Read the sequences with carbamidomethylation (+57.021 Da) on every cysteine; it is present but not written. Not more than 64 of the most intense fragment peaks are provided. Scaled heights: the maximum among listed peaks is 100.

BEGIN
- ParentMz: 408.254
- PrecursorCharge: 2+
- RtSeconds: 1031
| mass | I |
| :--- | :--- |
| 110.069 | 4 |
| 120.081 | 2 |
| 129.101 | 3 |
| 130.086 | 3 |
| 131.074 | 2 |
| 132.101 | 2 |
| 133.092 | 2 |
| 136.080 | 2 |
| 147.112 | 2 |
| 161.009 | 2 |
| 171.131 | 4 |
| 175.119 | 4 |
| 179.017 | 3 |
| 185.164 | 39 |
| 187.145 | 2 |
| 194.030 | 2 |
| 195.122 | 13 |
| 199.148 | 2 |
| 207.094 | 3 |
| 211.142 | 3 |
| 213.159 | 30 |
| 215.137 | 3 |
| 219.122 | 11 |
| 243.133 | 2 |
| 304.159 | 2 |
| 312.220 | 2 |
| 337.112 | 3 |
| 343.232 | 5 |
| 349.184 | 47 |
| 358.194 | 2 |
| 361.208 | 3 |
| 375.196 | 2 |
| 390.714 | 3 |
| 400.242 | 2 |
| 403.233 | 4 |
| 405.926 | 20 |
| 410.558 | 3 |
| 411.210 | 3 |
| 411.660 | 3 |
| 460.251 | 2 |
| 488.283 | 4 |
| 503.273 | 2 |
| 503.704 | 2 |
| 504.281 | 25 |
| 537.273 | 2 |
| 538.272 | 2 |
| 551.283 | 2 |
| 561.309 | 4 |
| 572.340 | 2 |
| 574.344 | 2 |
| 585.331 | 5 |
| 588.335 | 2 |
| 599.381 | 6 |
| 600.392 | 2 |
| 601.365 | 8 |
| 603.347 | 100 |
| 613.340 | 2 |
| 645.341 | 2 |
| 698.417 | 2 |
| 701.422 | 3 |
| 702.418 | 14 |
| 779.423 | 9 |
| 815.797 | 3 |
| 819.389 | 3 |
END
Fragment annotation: y1 175.119 | y2 304.159 | y3 403.233 | y4 504.281 | y5 603.347 | y6 702.418 | b2 213.159 | y5-H2O 585.331 | a2 185.164
Best match: IVVTVER
Conf.: 0.99
Modified residues: none; Theoretical neutral mass: 814.4913 Da; Explained intensity: 49%; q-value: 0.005; Observed mass: 814.493 Da; Stretches of unproven order: none

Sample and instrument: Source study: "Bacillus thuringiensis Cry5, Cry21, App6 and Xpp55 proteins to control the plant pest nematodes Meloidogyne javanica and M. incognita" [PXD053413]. The sample was obtained from Bacillus thuringiensis. The enzyme used for digestion was trypsin. Instrument used: TripleTOF 6600.